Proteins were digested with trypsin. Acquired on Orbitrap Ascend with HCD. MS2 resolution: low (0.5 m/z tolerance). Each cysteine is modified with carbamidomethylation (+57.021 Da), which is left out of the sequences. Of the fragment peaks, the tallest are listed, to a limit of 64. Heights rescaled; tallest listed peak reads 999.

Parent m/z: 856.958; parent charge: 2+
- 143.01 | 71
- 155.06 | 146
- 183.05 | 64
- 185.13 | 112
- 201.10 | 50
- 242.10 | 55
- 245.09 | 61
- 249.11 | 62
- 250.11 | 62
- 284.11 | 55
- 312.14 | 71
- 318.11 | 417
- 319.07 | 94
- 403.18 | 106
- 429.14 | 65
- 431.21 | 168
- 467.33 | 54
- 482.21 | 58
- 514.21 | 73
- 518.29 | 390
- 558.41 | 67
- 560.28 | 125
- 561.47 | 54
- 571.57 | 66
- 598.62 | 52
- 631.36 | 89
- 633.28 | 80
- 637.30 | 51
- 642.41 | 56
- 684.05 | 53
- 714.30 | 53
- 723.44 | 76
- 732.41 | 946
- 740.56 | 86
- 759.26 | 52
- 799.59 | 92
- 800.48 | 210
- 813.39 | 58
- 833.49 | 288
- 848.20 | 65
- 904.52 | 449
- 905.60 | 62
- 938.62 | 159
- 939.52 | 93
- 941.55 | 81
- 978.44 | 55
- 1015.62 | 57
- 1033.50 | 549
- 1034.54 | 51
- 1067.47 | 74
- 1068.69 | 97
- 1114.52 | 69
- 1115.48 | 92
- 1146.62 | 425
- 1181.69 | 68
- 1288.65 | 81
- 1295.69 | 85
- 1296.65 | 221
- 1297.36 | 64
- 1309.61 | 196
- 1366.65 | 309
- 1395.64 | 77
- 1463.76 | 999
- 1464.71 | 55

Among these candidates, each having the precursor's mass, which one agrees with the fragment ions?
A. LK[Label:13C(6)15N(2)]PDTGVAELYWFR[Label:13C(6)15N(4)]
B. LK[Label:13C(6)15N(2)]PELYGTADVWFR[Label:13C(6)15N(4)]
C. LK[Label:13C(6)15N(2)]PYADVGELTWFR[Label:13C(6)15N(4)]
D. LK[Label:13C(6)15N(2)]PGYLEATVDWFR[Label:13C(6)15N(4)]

D; LK[Label:13C(6)15N(2)]PGYLEATVDWFR[Label:13C(6)15N(4)]. Match counts for b and y ions: 9 for A, 10 for B, 9 for C and 15 for D.

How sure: 99%
Peaks accounted for:
mz,ion
185.13,y(1)
250.11,b(2)
518.29,y(3)
633.28,y(4)
684.05,y(11)^2
714.30,y(5)-H2O
723.44,y(12)-H2O^2
732.41,y(5)
800.48,y(13)^2
833.49,y(6)
848.20,precursor-H2O^2
904.52,y(7)
905.60,y(7) iso1
1015.62,y(8)-H2O
1033.50,y(8)
1034.54,y(8) iso1
1146.62,y(9)
1309.61,y(10)
1366.65,y(11)
1463.76,y(12)
1464.71,y(12) iso1